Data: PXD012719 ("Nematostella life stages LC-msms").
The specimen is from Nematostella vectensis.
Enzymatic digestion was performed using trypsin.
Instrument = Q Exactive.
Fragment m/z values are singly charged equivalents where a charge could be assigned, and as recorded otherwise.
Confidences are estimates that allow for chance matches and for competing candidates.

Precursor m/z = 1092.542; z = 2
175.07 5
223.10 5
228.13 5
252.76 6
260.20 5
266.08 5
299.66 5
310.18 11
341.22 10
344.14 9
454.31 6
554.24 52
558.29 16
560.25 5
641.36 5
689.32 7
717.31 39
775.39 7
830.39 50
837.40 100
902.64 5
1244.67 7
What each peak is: 837.40 y8 | 310.18 b3 | 554.24 b5 | 717.31 b6 | 830.39 b7 | 175.07 y2-H2O | 689.32 a6 | 344.14 int VED | 558.29 int PPSLY
First choice: [Gln->pyro-Glu]-QVVEDYIVTGLFPPSLYSSS
How sure: 90%
Monoisotopic mass: 2183.0674 Da; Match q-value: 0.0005; Neutral mass: 2183.069 Da